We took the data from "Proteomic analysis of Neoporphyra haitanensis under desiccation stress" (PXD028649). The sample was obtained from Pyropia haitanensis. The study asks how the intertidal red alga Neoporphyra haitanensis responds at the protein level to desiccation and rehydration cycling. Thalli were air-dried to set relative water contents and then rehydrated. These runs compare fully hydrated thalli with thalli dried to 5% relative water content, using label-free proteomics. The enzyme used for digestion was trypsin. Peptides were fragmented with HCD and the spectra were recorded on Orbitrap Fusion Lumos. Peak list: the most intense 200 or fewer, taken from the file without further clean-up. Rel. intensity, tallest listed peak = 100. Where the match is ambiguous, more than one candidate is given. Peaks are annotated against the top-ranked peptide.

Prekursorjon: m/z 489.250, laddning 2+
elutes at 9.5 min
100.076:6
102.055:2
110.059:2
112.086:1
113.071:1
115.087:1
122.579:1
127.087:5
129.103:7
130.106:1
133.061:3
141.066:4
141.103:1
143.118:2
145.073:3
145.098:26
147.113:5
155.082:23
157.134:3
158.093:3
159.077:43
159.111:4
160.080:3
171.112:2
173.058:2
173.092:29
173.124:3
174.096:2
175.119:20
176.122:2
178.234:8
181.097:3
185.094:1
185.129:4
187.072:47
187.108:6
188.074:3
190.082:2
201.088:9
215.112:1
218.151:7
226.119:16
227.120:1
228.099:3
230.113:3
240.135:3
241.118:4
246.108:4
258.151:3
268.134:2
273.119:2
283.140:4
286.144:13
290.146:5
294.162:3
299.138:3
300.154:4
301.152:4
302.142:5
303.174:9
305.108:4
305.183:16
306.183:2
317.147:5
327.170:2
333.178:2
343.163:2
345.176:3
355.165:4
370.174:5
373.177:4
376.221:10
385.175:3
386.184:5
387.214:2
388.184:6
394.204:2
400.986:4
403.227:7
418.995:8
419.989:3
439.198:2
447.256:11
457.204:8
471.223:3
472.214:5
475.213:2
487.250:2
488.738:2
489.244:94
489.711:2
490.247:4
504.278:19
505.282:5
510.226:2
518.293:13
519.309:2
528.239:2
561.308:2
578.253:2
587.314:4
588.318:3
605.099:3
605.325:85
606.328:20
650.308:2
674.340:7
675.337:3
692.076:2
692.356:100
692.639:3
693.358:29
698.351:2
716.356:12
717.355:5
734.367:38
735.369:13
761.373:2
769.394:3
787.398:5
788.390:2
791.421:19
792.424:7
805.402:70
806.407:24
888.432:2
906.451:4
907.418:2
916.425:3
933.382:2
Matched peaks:
- y1 +R, 175.119
- y2 +D, 290.146
- y3 +L, 403.227
- y4 +T, 504.278
- y5 +T, 605.325
- y6 +E, 734.367
- y7 +A, 805.402
- y8 +T, 906.451
- b2 +AT, 173.092
- b4 +AE, 373.177
- y1-NH3, 158.093
- y2-NH3, 273.119
- y4-NH3, 487.250
- y5-H2O, 587.314
- y5-H2O(2+), 294.162
- y6-H2O, 716.356
- y7-H2O, 787.398
- y7-NH3, 788.390
- y7-H2O(2+), 394.204
- y8-H2O, 888.432
- b2-H2O, 155.082
- b3-H2O, 226.119
- b4-H2O, 355.165
- a2, 145.098
- a4, 345.176
- int. AE, 201.088
- immonium E, 102.055
- immonium R-NH3, 112.086
- b2 iso1, 174.096
- y1 iso1, 176.122
- b3-H2O iso1, 227.120
- y4 iso1, 505.282
- y5-H2O iso1, 588.318
- y5 iso1, 606.328
- y6-H2O iso1, 717.355
- y6 iso1, 735.369
- y7 iso1, 806.407
ID: ATAETTLDR
Conf.: 99%
Other possibilities: nothing close
Formula: C39H68N12O17
Explained intensity: 42%
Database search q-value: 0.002
Source protein: Uncharacterized protein (I4F81_005325, A0ACC3BYV8)
Residues whose order the peaks leave open: none